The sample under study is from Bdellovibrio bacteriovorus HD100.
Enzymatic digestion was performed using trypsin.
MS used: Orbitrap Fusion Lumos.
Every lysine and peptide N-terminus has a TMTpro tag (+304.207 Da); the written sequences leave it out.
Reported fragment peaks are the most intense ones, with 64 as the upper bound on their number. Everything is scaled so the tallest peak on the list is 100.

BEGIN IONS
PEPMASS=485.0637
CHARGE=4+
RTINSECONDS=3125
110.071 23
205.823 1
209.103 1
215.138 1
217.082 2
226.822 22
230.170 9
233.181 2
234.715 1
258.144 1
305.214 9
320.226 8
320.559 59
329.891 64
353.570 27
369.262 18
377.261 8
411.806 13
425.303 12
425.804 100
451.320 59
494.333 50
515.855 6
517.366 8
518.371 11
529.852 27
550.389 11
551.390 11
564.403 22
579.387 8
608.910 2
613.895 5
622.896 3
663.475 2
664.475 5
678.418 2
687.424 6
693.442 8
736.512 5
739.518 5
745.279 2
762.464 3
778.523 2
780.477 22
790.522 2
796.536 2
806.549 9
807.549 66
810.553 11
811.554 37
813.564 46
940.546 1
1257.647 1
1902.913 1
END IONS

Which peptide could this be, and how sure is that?
* KLHAVSEIK, 99%

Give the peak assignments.
110.071: immonium H
209.103: internal HA
217.082: internal SE
258.144: internal AVS
305.214: whole tag
329.891: b3³⁺
353.570: b4³⁺
369.262: b1²⁺
425.804: b2²⁺
451.320: y1
494.333: b3²⁺
529.852: b4²⁺
564.403: y2
579.387: b5²⁺
613.895: b6-H2O²⁺
622.896: b6²⁺
678.418: b7-H2O²⁺
687.424: b7²⁺
693.442: y3
762.464: y4-H2O
780.477: y4

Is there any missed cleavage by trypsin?
Missed cleavage count: 1; located after K1.

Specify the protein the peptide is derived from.
Ribonuclease PH (rph, Q6MJR9), residues 141 to 149.

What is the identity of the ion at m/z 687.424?
What appears at m/z 687.424 is b7²⁺, namely the first 7 residues (KLHAVSE), charge 2+.

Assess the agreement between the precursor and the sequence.
The calculated m/z equals 485.0646; accordingly, the error equals -1.8 ppm.